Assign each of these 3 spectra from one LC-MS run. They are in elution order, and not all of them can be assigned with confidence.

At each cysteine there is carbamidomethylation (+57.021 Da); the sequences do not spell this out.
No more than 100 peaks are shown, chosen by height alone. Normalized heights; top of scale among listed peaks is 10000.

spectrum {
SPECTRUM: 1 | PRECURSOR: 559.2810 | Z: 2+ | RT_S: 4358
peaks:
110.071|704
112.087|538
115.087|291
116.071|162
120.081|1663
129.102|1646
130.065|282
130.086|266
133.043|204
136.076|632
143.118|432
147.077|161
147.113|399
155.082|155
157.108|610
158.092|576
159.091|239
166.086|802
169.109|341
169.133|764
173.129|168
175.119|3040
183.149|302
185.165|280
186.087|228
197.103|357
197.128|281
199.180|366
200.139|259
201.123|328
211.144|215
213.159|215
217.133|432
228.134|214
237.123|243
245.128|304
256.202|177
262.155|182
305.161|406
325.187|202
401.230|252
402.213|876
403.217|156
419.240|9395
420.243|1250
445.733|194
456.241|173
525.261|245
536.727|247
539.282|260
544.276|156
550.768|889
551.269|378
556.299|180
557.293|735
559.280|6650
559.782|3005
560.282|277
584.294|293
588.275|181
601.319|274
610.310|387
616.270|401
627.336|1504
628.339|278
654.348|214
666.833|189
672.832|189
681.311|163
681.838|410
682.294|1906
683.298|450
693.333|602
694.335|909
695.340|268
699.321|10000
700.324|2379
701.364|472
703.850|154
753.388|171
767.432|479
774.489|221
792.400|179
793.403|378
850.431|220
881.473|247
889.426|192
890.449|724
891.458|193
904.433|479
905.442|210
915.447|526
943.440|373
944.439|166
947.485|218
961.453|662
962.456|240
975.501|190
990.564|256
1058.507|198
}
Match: RGPSWDPFR
Estimated confidence: 99%
Other candidates: none close
Modifications: none; Share of listed intensity explained: 68%; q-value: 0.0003; Measured neutral mass: 1116.547 Da; Termini: one end was not made by the enzyme
Interpreted peaks:
b6 699.321
y3 419.240
precursor++ 559.280
y1 175.119
precursor++ M+1 559.782
b6 M+1 700.324
b6-NH3 682.294
immonium F 120.081
y3 M+1 420.243
precursor-NH3++ 550.768
y3-NH3 402.213
y8 961.453
y1-H2O 157.108
y1-NH3 158.092
immonium R-NH3 112.087
a8 915.447
y7 904.433
b6-NH3 M+1 683.298
internal-PF-CO 217.133
y2-NH3 305.161
precursor-NH3++ M+1 551.269
b8 943.440
b2-NH3 197.103
internal-PF 245.128
b5 584.294
precursor++ M+2 560.282
y3-H2O 401.230
y8 M+1 962.456
immonium W 159.091
y7 M+1 905.442
a5 556.299
b8 M+1 944.439
b6-H2O 681.311
y3-NH3 M+1 403.217
internal-GP 155.082

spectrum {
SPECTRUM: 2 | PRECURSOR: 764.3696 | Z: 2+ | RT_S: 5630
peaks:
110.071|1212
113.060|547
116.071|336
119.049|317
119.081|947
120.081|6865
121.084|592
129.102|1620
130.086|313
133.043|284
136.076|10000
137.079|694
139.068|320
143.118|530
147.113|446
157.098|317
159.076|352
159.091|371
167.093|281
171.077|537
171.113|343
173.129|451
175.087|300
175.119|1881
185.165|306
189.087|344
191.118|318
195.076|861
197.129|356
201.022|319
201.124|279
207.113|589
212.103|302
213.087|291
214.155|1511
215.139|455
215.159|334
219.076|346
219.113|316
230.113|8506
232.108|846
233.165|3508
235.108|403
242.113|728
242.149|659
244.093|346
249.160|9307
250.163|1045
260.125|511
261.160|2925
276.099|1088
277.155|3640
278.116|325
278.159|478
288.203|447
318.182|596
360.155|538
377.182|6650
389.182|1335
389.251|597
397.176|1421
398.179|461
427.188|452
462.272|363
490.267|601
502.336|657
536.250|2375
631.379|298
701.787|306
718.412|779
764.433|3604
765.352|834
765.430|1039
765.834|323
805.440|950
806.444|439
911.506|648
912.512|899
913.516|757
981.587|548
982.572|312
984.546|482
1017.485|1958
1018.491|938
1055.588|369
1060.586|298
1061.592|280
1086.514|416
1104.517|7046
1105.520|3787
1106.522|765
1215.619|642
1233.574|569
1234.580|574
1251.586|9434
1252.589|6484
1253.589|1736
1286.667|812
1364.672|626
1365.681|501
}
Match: YLFSDD[Dehydrated]SSELTIR
Estimated confidence: 45%
Other candidates: YLFSD[Dehydrated]DSSELTIR, 40%
The peaks do not settle the modification site.
Measured neutral mass: 1526.725 Da
Interpreted peaks for the leading candidate:
immonium Y 136.076
y11 1251.586
a2 249.160
y10 1104.517
immonium F 120.081
y11 M+1 1252.589
y10 M+1 1105.520
b2 277.155
internal-LF-CO 233.165
internal-LF 261.160
y9 1017.485
y1 175.119
y11 M+2 1253.589
a2 M+1 250.163
y7 805.440
y9 M+1 1018.491
y6 718.412
y10 M+2 1106.522
immonium Y M+1 137.079
y4 502.336
y12 1364.672
y3 389.251
immonium F M+1 121.084
internal-FS-CO 207.113
y11-H2O M+1 1234.580
y11-H2O 1233.574
y12 M+1 1365.681
b2 M+1 278.159
internal-LT 215.139
y2 288.203
y7 M+1 806.444
y10-H2O 1086.514
internal-FS 235.108
internal-LT-H2O 197.129
y5 631.379

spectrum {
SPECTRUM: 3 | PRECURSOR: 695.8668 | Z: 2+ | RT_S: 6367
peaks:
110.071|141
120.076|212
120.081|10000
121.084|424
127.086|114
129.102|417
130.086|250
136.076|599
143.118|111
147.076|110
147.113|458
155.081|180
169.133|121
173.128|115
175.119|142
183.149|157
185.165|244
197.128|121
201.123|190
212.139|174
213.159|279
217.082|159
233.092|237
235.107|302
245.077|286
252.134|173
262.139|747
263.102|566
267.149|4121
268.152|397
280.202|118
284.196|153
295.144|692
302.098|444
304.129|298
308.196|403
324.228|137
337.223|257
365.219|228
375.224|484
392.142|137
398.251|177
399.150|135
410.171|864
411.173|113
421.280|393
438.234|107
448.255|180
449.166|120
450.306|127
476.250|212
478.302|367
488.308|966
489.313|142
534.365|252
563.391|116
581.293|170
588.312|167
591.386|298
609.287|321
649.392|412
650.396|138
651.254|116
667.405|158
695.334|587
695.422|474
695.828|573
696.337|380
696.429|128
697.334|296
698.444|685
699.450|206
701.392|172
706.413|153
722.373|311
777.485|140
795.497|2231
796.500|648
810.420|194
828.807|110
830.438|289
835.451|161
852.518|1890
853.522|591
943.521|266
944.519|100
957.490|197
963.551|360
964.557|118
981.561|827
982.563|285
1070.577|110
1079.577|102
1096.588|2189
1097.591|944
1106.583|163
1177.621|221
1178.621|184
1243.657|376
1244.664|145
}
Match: FFDEGPPILLDK
Estimated confidence: 99%
Other candidates: none close
Modifications: none; Share of listed intensity explained: 76%; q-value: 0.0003; Measured neutral mass: 1389.719 Da; Termini: one end was not made by the enzyme
Interpreted peaks:
immonium F 120.081
a2 267.149
y7 795.497
y10 1096.588
y8 852.518
y4 488.308
y10 M+1 1097.591
b3 410.171
y9 981.561
y2 262.139
b2 295.144
y6 698.444
y7 M+1 796.500
y8 M+1 853.522
internal-FD 263.102
y3 375.224
y1 147.113
internal-DEG 302.098
immonium F M+1 121.084
y1-H2O 129.102
internal-PPILLD 649.392
internal-PPI 308.196
a2 M+1 268.152
internal-PPIL 421.280
y11 1243.657
y9-H2O 963.551
internal-FD-CO 235.107
internal-DE 245.077
y9 M+1 982.563
internal-PPILL 534.365
y1-NH3 130.086
internal-GPPI 365.219
y6 M+1 699.450
internal-GP 155.081
y7++ 398.251
internal-GPP 252.134
internal-DE-CO 217.082
y11 M+1 1244.664
y4 M+1 489.313
y7-H2O 777.485
internal-PPILLD M+1 650.396
internal-PIL 324.228
internal-FDE 392.142
internal-DEGP 399.150
internal-FDEG 449.166
y9-H2O M+1 964.557
internal-GP-CO 127.086
b3 M+1 411.173

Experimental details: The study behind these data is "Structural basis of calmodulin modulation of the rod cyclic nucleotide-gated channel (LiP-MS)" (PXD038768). Sample organism: Bos taurus. Sample conditions: material: rod outer segment membranes. Proteins were cut into peptides with trypsin. Spectra were acquired by HCD fragmentation; the instrument was Orbitrap Exploris 480.